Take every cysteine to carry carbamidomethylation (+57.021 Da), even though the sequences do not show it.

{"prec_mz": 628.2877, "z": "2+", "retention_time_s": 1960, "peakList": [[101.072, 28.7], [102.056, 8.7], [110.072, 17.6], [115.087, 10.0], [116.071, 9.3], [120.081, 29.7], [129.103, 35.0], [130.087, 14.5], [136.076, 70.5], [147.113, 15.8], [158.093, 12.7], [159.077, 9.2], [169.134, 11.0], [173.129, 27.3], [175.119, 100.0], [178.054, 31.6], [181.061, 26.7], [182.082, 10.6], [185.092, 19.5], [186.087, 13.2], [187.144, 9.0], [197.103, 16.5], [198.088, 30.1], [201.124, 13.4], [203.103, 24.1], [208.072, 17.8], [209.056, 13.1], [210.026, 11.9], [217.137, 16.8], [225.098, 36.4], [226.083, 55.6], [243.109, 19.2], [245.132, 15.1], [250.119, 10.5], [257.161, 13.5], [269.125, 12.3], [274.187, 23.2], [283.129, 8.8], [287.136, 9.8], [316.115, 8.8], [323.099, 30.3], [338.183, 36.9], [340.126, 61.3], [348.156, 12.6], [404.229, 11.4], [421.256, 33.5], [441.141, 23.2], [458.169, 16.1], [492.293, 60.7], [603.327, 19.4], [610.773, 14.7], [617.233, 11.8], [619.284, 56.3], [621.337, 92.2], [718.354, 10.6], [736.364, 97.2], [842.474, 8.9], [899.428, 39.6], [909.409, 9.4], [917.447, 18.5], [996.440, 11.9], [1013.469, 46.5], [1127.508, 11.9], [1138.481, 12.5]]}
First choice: QNNYDEAFVR
Probability: 0.99
Mods: none
Error: -1.6 ppm
Backbone bonds with an ion: 9 of 9
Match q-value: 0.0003
Measured neutral mass: 1254.561 Da
Marked peaks: 175.119 y1+; 274.187 y2+; 421.256 y3+; 492.293 y4+; 621.337 y5+; 736.364 y6+; 899.428 y7+; 1013.469 y8+; 1127.508 y9+; 243.109 b2+; 158.093 y1-NH3+; 257.161 y2-NH3+; 404.229 y3-NH3+; 603.327 y5-H2O+; 718.354 y6-H2O+; 996.440 y8-NH3+; 225.098 b2-H2O+; 226.083 b2-NH3+; 340.126 b3-NH3+; 617.233 b5-H2O+; 101.072 a1+; 619.284 precursor-H2O++; 316.115 internal DEA; 348.156 internal EAF; 102.056 immonium E; 120.081 immonium F; 136.076 immonium Y

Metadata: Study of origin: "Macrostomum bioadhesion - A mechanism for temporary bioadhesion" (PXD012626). Sample species: Macrostomum lignano. Sample details: strain: DV1; material: tail tissue; extract: deglycosylated. The protease used was trypsin. The instrument was Q Exactive, and the fragmentation method was HCD.